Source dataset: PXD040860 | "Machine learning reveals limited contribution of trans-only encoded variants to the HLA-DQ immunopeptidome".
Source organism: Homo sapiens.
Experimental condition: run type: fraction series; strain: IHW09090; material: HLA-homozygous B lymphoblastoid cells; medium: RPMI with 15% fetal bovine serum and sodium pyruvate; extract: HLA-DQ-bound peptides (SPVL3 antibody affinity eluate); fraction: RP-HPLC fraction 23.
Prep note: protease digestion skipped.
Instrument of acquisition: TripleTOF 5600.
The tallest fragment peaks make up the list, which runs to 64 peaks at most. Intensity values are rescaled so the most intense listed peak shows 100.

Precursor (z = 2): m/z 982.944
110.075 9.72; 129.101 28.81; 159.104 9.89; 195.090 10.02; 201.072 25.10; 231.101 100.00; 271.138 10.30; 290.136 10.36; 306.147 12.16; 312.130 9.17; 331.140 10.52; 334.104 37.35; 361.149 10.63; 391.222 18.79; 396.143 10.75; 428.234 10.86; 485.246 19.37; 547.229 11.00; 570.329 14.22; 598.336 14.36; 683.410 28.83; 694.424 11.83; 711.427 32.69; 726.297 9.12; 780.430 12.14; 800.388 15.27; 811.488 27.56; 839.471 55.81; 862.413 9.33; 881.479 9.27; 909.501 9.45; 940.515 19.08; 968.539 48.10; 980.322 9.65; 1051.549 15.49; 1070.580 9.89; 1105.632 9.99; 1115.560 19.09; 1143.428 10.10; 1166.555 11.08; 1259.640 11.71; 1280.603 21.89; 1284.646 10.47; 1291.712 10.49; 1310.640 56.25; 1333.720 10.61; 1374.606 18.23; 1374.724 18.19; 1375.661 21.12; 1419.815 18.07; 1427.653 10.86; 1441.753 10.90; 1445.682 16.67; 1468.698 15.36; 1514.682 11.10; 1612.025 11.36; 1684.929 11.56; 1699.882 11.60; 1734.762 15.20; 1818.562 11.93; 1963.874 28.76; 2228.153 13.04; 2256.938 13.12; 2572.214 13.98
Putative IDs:
1. SPSRGLIQEM[Oxidation]SGDASVCPD (confident)
Modified residues: oxidation on M10
Cleavages seen: 9 of 18
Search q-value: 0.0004
Source protein: Semaphorin-4D (SEMA4D, Q92854)
Residues: 537-555
Stretches of unproven order: S1-G5, E9-M10, S11-D13, S15-V16, P18-D19
Annotation: y2 at 231.101, y3 at 334.104, b5 at 485.246, b6 at 598.336, b7 at 711.427, b8 at 839.471, b10 at 1115.560, b13 at 1374.606, b14 at 1445.682, b17 at 1734.762, b13-CH4SO at 1310.640, b14-H2O at 1427.653, b15-CH4SO at 1468.698, b15-H2O at 1514.682